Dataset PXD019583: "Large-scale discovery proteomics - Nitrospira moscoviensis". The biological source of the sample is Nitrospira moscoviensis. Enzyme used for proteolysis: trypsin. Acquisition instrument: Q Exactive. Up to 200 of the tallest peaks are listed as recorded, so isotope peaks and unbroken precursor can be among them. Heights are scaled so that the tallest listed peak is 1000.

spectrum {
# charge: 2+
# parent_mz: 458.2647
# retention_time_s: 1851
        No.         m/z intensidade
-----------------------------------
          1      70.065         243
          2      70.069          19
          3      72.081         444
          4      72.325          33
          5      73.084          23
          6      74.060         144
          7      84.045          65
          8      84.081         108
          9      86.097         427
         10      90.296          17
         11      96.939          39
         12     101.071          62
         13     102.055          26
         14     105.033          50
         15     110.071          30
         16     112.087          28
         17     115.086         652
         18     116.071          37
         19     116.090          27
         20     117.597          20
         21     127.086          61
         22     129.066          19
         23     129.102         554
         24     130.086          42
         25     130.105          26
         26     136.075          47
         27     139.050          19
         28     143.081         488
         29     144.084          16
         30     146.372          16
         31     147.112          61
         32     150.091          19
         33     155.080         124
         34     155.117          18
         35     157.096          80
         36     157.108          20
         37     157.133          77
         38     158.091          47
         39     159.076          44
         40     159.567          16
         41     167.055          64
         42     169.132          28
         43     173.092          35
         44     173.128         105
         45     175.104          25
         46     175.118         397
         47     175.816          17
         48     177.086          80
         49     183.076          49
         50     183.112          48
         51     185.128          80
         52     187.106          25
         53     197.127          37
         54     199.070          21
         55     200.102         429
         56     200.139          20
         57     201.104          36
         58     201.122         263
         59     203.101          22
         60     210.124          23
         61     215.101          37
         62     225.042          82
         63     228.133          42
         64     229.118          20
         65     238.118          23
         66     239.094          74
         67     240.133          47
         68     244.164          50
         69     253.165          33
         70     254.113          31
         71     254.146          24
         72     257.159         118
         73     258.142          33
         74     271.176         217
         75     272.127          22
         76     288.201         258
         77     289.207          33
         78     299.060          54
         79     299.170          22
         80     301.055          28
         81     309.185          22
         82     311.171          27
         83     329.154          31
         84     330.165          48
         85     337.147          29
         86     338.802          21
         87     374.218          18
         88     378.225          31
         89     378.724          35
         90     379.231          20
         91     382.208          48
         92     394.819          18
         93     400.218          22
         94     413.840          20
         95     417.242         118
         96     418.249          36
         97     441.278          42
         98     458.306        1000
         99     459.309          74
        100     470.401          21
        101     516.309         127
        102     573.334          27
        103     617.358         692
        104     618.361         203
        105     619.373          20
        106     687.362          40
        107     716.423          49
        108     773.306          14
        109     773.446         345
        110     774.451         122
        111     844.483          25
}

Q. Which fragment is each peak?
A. 72.081 [Imm-V], 73.084 [Imm-V 13C], 74.060 [Imm-T], 84.045 [Imm-E-H2O], 86.097 [Imm-L/I], 101.071 [int(AG-CO)], 102.055 [Imm-E], 112.087 [Imm-R-NH3], 115.086 [a2], 116.090 [a2 13C], 129.066 [int(AG)], 129.102 [int(GV-CO)], 130.105 [int(GV-CO) 13C], 143.081 [b2], 144.084 [b2 13C], 157.096 [int(GV)], 157.108 [y1-H2O], 158.091 [y1-NH3], 173.128 [int(VT-CO)], 175.118 [y1], 183.112 [int(VT-H2O)], 200.102 [b3], 201.104 [b3 13C], 201.122 [int(VT)], 228.133 [int(AGV)], 229.118 [int(VE)], 240.133 [int(GVT-H2O)], 258.142 [int(GVT)], 271.176 [y2-NH3], 288.201 [y2], 289.207 [y2 13C], 299.170 [b4], 309.185 [y5²⁺], 330.165 [int(TVE)], 378.225 [y7-H2O²⁺], 382.208 [b5-H2O], 400.218 [b5], 417.242 [y3], 418.249 [y3 13C], 516.309 [y4], 617.358 [y5], 618.361 [y5 13C], 716.423 [y6], 773.446 [y7], 774.451 [y7 13C], 844.483 [y8]

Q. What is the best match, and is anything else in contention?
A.
1. AAGVTVELR [99%]

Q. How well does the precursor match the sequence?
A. The deviation from the calculated m/z of 458.2665 is -4.0 ppm.

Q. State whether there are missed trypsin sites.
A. No missed sites.

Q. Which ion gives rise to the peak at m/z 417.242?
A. mz=417.242; ion=y3; description=the last 3 residues (ELR), charge 1+